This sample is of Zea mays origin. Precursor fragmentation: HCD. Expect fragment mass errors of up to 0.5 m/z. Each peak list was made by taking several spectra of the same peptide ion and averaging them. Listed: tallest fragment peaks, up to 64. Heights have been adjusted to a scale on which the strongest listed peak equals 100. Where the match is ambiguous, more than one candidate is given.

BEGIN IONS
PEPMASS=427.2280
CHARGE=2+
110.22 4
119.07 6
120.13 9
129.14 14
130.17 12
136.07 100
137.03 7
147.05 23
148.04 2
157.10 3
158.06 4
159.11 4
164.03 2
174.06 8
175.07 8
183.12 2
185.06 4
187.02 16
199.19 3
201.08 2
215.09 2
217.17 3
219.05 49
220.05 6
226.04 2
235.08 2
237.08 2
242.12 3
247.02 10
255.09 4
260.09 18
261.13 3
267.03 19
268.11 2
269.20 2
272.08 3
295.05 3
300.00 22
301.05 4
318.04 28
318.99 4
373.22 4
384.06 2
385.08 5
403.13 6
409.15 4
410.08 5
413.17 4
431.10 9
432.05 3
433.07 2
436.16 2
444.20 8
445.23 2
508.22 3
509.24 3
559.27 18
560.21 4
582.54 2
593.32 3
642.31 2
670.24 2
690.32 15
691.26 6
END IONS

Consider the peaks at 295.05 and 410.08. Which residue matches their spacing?
Measured gap 115.03 versus residue mass 115.03: a match to aspartate (D).

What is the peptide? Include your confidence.
YMDALIK
Assignment confidence: 99%
Runners-up: none close

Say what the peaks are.
129.14: y1-H2O | 147.05: y1 | 242.12: y2-H2O | 260.09: y2 | 267.03: a2 | 295.05: b2 | 373.22: y3 | 410.08: b3 | 444.20: y4 | 445.23: y4 iso1 | 559.27: y5 | 560.21: y5 iso1 | 690.32: y6 | 691.26: y6 iso1

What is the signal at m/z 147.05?
Peak m/z 147.05 -> y1: the last residue (K), charge 1+.